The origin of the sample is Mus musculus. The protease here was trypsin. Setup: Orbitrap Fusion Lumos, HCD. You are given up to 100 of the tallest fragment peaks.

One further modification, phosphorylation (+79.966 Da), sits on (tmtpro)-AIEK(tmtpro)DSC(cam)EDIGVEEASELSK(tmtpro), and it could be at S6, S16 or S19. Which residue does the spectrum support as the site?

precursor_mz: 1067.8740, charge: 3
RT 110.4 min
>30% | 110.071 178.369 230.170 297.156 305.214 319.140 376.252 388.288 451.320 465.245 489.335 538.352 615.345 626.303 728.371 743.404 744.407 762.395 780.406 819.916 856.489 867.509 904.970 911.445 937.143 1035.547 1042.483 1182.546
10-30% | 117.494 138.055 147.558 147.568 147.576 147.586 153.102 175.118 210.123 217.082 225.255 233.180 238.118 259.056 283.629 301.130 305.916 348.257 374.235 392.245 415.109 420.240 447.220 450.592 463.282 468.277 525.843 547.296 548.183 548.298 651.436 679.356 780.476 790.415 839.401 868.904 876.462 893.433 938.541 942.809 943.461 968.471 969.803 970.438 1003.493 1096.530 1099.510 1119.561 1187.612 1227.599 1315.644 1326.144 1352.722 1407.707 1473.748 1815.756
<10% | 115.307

Site assignment: S6 ((tmtpro)-AIEK(tmtpro)DS(ph)C(cam)EDIGVEEASELSK(tmtpro)). With the modification on S6 there is a fit to y5 at 867.509, b9^2 at 868.904 and y6 at 938.541; with it on S16 there is not. The evidence from y2 at 538.352, y5 at 867.509 and b9^2 at 868.904 fits S6 and not S19.

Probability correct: 0.99
Ion assignments: 451.320 -> y1, 305.214 -> tag ion, 819.916 -> b9-H3PO4^2, 867.509 -> y5, 376.252 -> b1, 538.352 -> y2, 904.970 -> b11-H3PO4^2, 489.335 -> b2, 868.904 -> b9^2, 651.436 -> y3, 938.541 -> y6, 525.843 -> b4^2, 876.462 -> b10-H3PO4^2, 1352.722 -> y10, 780.476 -> y4, 348.257 -> a1, 1003.493 -> b12^2